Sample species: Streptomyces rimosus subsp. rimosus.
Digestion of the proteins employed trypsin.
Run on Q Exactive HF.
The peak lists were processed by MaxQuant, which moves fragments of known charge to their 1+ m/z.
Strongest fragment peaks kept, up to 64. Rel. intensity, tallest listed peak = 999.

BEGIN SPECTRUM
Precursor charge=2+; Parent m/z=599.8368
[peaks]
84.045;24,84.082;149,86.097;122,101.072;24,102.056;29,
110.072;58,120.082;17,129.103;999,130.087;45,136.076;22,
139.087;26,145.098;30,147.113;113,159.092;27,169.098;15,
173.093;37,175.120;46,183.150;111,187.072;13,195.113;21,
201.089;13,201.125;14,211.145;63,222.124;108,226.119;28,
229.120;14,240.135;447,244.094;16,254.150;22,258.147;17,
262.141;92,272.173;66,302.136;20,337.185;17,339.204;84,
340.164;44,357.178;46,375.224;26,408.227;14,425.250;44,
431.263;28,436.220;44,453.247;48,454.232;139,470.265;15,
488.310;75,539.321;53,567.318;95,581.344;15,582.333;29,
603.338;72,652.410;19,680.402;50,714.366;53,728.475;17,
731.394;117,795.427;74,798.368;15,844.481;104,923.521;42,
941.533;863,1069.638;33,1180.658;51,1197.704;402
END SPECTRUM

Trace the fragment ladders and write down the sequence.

The precursor at m/z 599.8368, charge 2+, has a neutral mass of 1197.659 Da.

For the y series, read from the C-terminus and start from water plus a proton (19.018):
y1 147.113: +128.095 = K
y2 262.141: +115.028 = D
y3 375.224: +113.083 = L/I
y4 488.310: +113.086 = L/I
y5 603.338: +115.028 = D
y6 731.394: +128.056 = Q
y7 844.481: +113.087 = L/I
y8 941.533: +97.052 = P
y9 1069.638: +128.105 = K
Last y ion to MH+: 129.03 = E

So the match is EKPLQDLLDK, and its mass works out to 1197.661 Da. These steps cannot tell L from I.

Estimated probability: 99%
Annotated peaks:
- immonium E-H2O, 84.045
- immonium K-NH3, 84.082
- immonium L/I, 86.097
- immonium Q, 101.072
- a1, 102.056
- y1-H2O, 129.103
- y1-NH3, 130.087
- y1, 147.113
- int PL-CO, 183.150
- int DL-CO, 201.125
- int PL, 211.145
- int DL, 229.120
- b2-H2O, 240.135
- int QD, 244.094
- b2, 258.147
- y2, 262.141
- b3-H2O, 337.185
- int PLQ, 339.204
- int LQD, 357.178
- y3, 375.224
- int PLQD, 454.232
- int LQDL, 470.265
- y4, 488.310
- int PLQDL, 567.318
- y5, 603.338
- int PLQDLL, 680.402
- y6-NH3, 714.366
- y6, 731.394
- y7, 844.481
- y8-H2O, 923.521
- y8, 941.533
- y9, 1069.638